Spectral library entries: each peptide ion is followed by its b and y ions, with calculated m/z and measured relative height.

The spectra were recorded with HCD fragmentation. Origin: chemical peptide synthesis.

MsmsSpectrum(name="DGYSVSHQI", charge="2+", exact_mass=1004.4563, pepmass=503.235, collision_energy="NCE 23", data=[(890.4366, 10, "y8"), (874.3690, 50, "b8"), (833.4152, 80, "y7"), (670.3519, 999, "y6"), (583.3198, 290, "y5"), (484.2514, 390, "y4"), (423.1510, 90, "b4"), (417.2112, 150, "y7²⁺"), (397.2194, 70, "y3"), (336.1190, 220, "b3"), (335.6796, 20, "y6²⁺"), (260.1605, 40, "y2"), (173.0557, 60, "b2"), (132.1019, 60, "y1")])

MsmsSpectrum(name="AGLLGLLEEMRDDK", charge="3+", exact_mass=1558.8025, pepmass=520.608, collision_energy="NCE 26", data=[(1035.4775, 30, "y8"), (922.3935, 60, "y7"), (793.3509, 30, "y6"), (744.8900, 200, "y13²⁺"), (716.3792, 110, "y12²⁺"), (664.3083, 20, "y5"), (659.8372, 659, "y11²⁺"), (603.2952, 999, "y10²⁺"), (574.7844, 80, "y9²⁺"), (518.2424, 100, "y8²⁺"), (461.7004, 20, "y7²⁺"), (412.2554, 10, "b5"), (355.2340, 40, "b4"), (262.1397, 80, "y2"), (242.1499, 230, "b3"), (147.1128, 20, "y1"), (129.0659, 20, "b2")])

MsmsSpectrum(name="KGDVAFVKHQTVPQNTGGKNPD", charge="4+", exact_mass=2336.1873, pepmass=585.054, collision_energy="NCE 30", data=[(1310.7216, 40, "b12"), (1027.4803, 40, "y10"), (845.4880, 40, "b8"), (825.4415, 170, "b15²⁺"), (802.3690, 170, "y8"), (768.4201, 320, "b14²⁺"), (717.3930, 70, "b7"), (704.3908, 70, "b13²⁺"), (703.0396, 60, "b20³⁺"), (688.3260, 200, "y7"), (655.8644, 999, "b12²⁺"), (618.3246, 60, "b6"), (606.3302, 110, "b11²⁺"), (587.2784, 609, "y6"), (584.3127, 160, "b16³⁺"), (555.8063, 50, "b10²⁺"), (550.6301, 110, "b15³⁺"), (530.2569, 140, "y5"), (514.2438, 150, "y10²⁺"), (512.6158, 140, "b14³⁺"), (491.7771, 30, "b9²⁺"), (473.2354, 30, "y4"), (471.2562, 60, "b5"), (469.9296, 50, "b13³⁺"), (437.5787, 50, "b12³⁺"), (404.5559, 50, "b11³⁺"), (345.1405, 120, "y3"), (344.6667, 70, "y7²⁺"), (231.0975, 390, "y2"), (186.1237, 50, "b2")])